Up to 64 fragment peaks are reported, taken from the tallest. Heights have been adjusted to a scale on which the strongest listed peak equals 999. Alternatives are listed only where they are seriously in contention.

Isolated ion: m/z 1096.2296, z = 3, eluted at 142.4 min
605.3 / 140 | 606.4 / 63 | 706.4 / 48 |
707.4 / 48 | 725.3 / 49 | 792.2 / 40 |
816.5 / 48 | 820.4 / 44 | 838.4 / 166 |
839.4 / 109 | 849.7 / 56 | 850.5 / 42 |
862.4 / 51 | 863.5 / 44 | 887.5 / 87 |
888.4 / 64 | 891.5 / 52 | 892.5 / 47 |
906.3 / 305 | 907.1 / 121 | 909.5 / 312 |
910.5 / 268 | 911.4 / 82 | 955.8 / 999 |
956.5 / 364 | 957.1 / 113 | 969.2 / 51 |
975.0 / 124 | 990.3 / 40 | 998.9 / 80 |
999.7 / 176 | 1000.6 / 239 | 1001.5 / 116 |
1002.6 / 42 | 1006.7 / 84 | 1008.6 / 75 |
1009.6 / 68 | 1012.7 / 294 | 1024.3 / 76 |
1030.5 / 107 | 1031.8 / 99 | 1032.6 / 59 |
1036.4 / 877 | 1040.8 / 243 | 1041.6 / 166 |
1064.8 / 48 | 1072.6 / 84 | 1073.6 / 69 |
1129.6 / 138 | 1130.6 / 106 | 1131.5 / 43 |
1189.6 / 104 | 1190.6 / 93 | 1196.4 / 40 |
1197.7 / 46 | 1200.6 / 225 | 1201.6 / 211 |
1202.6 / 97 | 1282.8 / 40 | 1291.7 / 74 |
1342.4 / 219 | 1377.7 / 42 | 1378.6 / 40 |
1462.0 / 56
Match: [TMT6plex]-C[Carbamidomethyl]GQQLAIEAPVDADLVSTVPESATPAALAY
P(correct): 0.90
Close rivals: none found
Modified residues: a TMT 6/10/11-plex tag on the N-terminus and carbamidomethylation on C1 | Precursor error: +0.9 ppm | Organism: Homo sapiens | Precursor neutral mass: 3285.667 Da | Stretches of unproven order: C1-L5, P10-L15, S17-T18, V19-A23, P25-Y30
Fragment ions:
605.3 / 140 <y6> | 606.4 / 63 <y6 iso1> | 706.4 / 48 <y7> |
707.4 / 48 <unknown> | 725.3 / 49 <unknown> | 792.2 / 40 <unknown> |
816.5 / 48 <b5> | 820.4 / 44 <unknown> | 838.4 / 166 <unknown> |
839.4 / 109 <unknown> | 849.7 / 56 <unknown> | 850.5 / 42 <unknown> |
862.4 / 51 <unknown> | 863.5 / 44 <unknown> | 887.5 / 87 <b6> |
888.4 / 64 <unknown> | 891.5 / 52 <unknown> | 892.5 / 47 <unknown> |
906.3 / 305 <b15^2> | 907.1 / 121 <unknown> | 909.5 / 312 <unknown> |
910.5 / 268 <unknown> | 911.4 / 82 <unknown> | 955.8 / 999 <b16^2> |
956.5 / 364 <unknown> | 957.1 / 113 <unknown> | 969.2 / 51 <unknown> |
975.0 / 124 <unknown> | 990.3 / 40 <unknown> | 998.9 / 80 <unknown> |
999.7 / 176 <unknown> | 1000.6 / 239 <b7> | 1001.5 / 116 <b7 iso1> |
1002.6 / 42 <unknown> | 1006.7 / 84 <unknown> | 1008.6 / 75 <unknown> |
1009.6 / 68 <unknown> | 1012.7 / 294 <unknown> | 1024.3 / 76 <unknown> |
1030.5 / 107 <unknown> | 1031.8 / 99 <unknown> | 1032.6 / 59 <unknown> |
1036.4 / 877 <unknown> | 1040.8 / 243 <unknown> | 1041.6 / 166 <unknown> |
1064.8 / 48 <unknown> | 1072.6 / 84 <y11-18> | 1073.6 / 69 <y11-18 iso1> |
1129.6 / 138 <b8> | 1130.6 / 106 <b8 iso1> | 1131.5 / 43 <unknown> |
1189.6 / 104 <y12> | 1190.6 / 93 <y12 iso1> | 1196.4 / 40 <unknown> |
1197.7 / 46 <unknown> | 1200.6 / 225 <b9> | 1201.6 / 211 <b9 iso1> |
1202.6 / 97 <unknown> | 1282.8 / 40 <unknown> | 1291.7 / 74 <unknown> |
1342.4 / 219 <unknown> | 1377.7 / 42 <y14> | 1378.6 / 40 <y14 iso1> |
1462.0 / 56 <unknown>

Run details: Sample species: Homo sapiens. Experimental condition: fraction: 18. The proteins underwent trypsin digestion. MS/MS on Orbitrap Fusion Lumos, fragmentation by CID. MS2 resolution: low (0.5 m/z tolerance).